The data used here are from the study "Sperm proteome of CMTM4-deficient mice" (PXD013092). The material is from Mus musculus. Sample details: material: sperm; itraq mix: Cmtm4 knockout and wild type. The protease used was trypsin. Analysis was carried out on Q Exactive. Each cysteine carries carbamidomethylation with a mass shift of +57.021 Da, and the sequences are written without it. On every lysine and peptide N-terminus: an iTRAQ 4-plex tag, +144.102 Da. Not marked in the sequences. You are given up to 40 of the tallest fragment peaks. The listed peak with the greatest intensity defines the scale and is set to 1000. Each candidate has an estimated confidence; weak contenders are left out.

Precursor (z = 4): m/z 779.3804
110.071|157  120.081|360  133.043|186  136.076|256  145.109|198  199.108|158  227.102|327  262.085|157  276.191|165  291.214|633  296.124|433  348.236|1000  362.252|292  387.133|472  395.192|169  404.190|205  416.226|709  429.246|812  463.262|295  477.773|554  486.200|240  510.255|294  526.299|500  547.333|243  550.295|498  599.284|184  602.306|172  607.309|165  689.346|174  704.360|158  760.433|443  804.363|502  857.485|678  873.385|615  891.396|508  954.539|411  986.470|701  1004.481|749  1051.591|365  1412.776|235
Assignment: GVDWSDSLPECVIATCEPPPPISN(deam)GK (very high)
Modifications: deamidation on N24; Share of listed intensity explained: 81%; Bond coverage: 13 of 25; Source protein: Zona pellucida sperm-binding protein 3 receptor (Zp3r, Q60736); Protein's organism: Mus musculus; Stretches of unproven order: G1-D3, S5-D6, P9-E17, P21-I22
Explained peaks:
110.071|157(unknown)  120.081|360(unknown)  133.043|186(imm. C(cam))  136.076|256(unknown)  145.109|198(whole tag)  199.108|158(internal PE-28)  227.102|327(internal PE)  262.085|157(internal TC)  276.191|165(unknown)  291.214|633(y1)  296.124|433(unknown)  348.236|1000(y2)  362.252|292(unknown)  387.133|472(internal PEC)  395.192|169(unknown)  404.190|205(unknown)  416.226|709(b3)  429.246|812(y7(2+))  463.262|295(y3)  477.773|554(y8(2+))  486.200|240(internal PECV)  510.255|294(internal PPISN(deam))  526.299|500(y9(2+))  547.333|243(unknown)  550.295|498(y4)  599.284|184(internal PECVI)  602.306|172(b4)  607.309|165(internal PPPISN(deam))  689.346|174(unknown)  704.360|158(unknown)  760.433|443(y6)  804.363|502(b6)  857.485|678(y7)  873.385|615(b7-18)  891.396|508(b7)  954.539|411(y8)  986.470|701(b8-18)  1004.481|749(b8)  1051.591|365(y9)  1412.776|235(unknown)